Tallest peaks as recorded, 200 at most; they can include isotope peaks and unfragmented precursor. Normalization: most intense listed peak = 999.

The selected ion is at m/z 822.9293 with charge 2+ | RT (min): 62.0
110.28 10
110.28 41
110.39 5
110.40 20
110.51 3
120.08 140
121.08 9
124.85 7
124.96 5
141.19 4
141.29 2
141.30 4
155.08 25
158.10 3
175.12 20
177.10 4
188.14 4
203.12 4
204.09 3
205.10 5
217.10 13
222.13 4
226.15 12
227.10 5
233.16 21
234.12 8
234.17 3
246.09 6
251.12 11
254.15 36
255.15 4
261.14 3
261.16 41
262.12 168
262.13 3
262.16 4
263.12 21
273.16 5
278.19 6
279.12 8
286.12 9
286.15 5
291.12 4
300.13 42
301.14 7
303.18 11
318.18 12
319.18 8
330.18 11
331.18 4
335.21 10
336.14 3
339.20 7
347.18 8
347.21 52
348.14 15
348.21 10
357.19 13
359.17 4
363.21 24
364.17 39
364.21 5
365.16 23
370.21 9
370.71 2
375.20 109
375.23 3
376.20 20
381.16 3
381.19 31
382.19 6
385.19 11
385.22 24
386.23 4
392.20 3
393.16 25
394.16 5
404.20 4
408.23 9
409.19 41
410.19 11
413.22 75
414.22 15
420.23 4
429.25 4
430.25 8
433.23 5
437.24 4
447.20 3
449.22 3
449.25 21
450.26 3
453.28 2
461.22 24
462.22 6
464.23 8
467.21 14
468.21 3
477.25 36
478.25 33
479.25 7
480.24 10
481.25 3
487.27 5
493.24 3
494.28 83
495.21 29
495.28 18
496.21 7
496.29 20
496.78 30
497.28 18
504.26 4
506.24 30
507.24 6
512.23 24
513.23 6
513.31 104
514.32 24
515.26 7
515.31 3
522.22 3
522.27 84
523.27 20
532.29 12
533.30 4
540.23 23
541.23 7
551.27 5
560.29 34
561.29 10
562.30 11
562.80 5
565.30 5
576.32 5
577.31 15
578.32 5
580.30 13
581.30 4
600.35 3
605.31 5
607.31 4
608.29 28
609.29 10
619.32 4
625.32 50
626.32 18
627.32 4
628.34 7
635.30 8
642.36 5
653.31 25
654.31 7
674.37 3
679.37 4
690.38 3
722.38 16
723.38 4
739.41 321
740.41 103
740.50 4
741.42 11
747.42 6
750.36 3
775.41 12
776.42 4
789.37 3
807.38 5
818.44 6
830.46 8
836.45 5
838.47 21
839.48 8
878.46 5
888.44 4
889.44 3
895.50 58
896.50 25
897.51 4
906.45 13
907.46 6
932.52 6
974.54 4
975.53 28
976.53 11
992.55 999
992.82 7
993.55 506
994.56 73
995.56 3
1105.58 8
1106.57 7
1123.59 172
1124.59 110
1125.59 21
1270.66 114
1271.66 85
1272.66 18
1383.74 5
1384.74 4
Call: GGFLFMPGVPEPIQR (0.99)
Formula: C77H117N19O19S; Calculated monoisotopic mass: 1643.8494 Da; Precursor mass error: -3.2 ppm; Explained intensity: 78%; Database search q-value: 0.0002
Ions assigned: Imm-F = 120.08, Imm-F 13C = 121.08, int. PG = 155.08, y(1) = 175.12, int. GF-CO = 177.10, int. GF = 205.10, int. PE = 227.10, int. FL-CO = 233.16, a(3) = 234.12, int. FL-CO 13C = 234.17, int. FM-CO = 251.12, int. PGV = 254.15, int. PGV 13C = 255.15, int. FL = 261.16, b(3) = 262.12, int. FL 13C = 262.16, b(3) 13C = 263.12, int. FM = 279.12, int. MPG = 286.12, y(2)-NH3 = 286.15, y(2) = 303.18, int. GFL = 318.18, int. PIQ = 339.20, a(4) = 347.21, a(4) 13C = 348.21, b(4)-H2O = 357.19, b(4) = 375.20, b(4) 13C = 376.20, int. MPGV = 385.19, int. LFM = 392.20, int. FLF = 408.23, int. PEPI = 437.24, int. PGVPE = 480.24, int. PGVPE 13C = 481.25, a(5) = 494.28, a(5) 13C = 495.28, y(4)-NH3 = 496.29, y(9)^2 = 496.78, y(9)^2 13C = 497.28, b(5)-H2O = 504.26, y(4) = 513.31, y(4) 13C = 514.32, b(5) = 522.27, b(5) 13C = 523.27, y(10)^2 = 562.30, y(10)^2 13C = 562.80, int. PEPIQ = 565.30, a(6) = 625.32, a(6) 13C = 626.32, a(6) 13C2 = 627.32, b(6)-H2O = 635.30, y(5) = 642.36, b(6) = 653.31, b(6) 13C = 654.31, y(6)-NH3 = 722.38, y(6)-NH3 13C = 723.38, y(6) = 739.41, y(6) 13C = 740.41, y(6) 13C2 = 741.42, b(7) = 750.36, b(8)-H2O = 789.37, b(8) = 807.38, y(7) = 838.47, y(7) 13C = 839.48, a(9) = 878.46, b(9)-H2O = 888.44, y(8) = 895.50, y(8) 13C = 896.50, y(8) 13C2 = 897.51, b(9) = 906.45, b(9) 13C = 907.46, y(9)-H2O = 974.54, y(9)-NH3 = 975.53, y(9)-NH3 13C = 976.53, y(9) = 992.55, y(9) 13C = 993.55, y(9) 13C2 = 994.56, y(9) 13C3 = 995.56, y(10)-H2O = 1105.58, y(10)-NH3 = 1106.57, y(10) = 1123.59, y(10) 13C = 1124.59, y(10) 13C2 = 1125.59, y(11) = 1270.66, y(11) 13C = 1271.66, y(11) 13C2 = 1272.66, y(12) = 1383.74, y(12) 13C = 1384.74

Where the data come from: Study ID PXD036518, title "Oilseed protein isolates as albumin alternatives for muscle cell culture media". The protease used was trypsin. Measured on Orbitrap Exploris 480 (HCD).